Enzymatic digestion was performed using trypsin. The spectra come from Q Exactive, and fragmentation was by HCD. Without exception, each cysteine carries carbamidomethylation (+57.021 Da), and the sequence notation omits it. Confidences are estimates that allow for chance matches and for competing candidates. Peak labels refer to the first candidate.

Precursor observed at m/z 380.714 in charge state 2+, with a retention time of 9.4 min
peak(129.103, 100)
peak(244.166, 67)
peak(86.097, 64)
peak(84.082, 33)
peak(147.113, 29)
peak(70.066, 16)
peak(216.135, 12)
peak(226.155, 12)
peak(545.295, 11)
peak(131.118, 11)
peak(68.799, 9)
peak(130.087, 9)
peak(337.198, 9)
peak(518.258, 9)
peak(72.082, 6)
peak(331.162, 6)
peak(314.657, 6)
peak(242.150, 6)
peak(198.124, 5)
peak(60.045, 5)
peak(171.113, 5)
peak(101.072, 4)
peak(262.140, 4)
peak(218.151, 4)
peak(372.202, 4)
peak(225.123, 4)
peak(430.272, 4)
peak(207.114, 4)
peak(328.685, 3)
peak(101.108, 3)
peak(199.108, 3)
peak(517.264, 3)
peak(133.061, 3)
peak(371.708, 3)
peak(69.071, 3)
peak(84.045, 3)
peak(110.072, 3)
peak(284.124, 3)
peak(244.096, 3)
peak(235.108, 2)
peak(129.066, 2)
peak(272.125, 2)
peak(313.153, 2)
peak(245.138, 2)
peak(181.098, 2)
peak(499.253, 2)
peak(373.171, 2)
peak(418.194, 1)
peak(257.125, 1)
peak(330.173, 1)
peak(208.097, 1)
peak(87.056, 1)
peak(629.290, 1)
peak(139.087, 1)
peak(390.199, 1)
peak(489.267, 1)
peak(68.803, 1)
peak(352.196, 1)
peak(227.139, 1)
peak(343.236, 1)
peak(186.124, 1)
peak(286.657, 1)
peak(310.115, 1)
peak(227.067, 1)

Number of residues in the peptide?
Its length is 7 residues.

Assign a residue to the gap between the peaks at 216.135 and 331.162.
Spacing 115.027 -> aspartate (D), residue mass 115.027.

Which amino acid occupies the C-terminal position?
Residue: lysine (K).

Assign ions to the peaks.
147.113: y1 +K
244.166: y2 +P
343.236: y3 +V
545.295: y5 +DS
337.198: y6^2+ +K
216.135: b2 +SK
331.162: b3 +D
418.194: b4 +S
517.264: b5 +V
129.103: y1-H2O
130.087: y1-NH3
226.155: y2-H2O
227.139: y2-NH3
328.685: y6-NH3^2+
198.124: b2-H2O
199.108: b2-NH3
313.153: b3-H2O
499.253: b5-H2O
60.045: a1
390.199: a4
489.267: a5
371.708: parent-H2O^2+
372.202: parent-NH3^2+
70.066: imm P
72.082: imm V
84.082: imm K-NH3
101.108: imm K

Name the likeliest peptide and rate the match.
{"SKDSVPK": "high"}